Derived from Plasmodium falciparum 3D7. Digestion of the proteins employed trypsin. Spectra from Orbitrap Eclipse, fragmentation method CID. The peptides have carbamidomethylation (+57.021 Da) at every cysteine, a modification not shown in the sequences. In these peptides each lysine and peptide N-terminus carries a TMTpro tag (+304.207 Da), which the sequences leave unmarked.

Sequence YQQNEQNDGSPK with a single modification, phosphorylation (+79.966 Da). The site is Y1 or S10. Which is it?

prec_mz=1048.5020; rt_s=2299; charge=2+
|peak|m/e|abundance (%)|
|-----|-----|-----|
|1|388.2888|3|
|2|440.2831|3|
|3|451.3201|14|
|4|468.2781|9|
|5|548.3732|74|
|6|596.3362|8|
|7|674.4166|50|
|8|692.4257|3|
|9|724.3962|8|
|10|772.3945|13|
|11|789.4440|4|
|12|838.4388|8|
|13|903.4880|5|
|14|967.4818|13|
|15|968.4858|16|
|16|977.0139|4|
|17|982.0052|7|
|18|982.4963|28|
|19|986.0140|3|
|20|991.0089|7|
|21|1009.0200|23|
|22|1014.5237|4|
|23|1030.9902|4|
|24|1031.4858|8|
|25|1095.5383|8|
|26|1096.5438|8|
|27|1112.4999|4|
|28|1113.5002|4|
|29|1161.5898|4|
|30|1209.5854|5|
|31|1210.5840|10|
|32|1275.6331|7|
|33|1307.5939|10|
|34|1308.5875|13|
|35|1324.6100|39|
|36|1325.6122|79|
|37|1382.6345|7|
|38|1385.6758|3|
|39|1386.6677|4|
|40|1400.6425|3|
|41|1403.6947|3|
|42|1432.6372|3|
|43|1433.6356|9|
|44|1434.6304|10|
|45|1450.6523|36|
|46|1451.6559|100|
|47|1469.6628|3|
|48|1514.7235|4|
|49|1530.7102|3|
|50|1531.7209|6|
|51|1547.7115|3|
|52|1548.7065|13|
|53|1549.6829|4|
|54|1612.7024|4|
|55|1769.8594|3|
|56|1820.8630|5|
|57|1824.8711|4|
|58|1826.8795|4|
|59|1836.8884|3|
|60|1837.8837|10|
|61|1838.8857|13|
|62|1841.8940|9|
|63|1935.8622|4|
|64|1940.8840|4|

The site turns out to be S10: YQQNEQNDGS[+79.9663]PK. Compatible with y4 at 772.3945, b5 at 967.4818 and b8 at 1324.6100: S10. Not compatible: Y1.

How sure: 99%
Peak identities:
| m/z | ion |
|---|---|
| 451.3201 | y1 |
| 548.3732 | y2 |
| 772.3945 | y4 |
| 468.2781 | b1 |
| 596.3362 | b2 |
| 724.3962 | b3 |
| 838.4388 | b4 |
| 967.4818 | b5 |
| 1095.5383 | b6 |
| 1209.5854 | b7 |
| 1324.6100 | b8 |
| 674.4166 | y4-H3PO4 |
| 789.4440 | y5-H3PO4 |
| 903.4880 | y6-H3PO4 |
| 1112.4999 | y7-NH3 |
| 1307.5939 | b8-NH3 |
| 1450.6523 | b10-H3PO4 |
| 1547.7115 | b11-H3PO4 |
| 440.2831 | a1 |
| 968.4858 | b5 M+1 |
| 1096.5438 | b6 M+1 |
| 1113.5002 | y7-NH3 M+1 |
| 1308.5875 | b8-NH3 M+1 |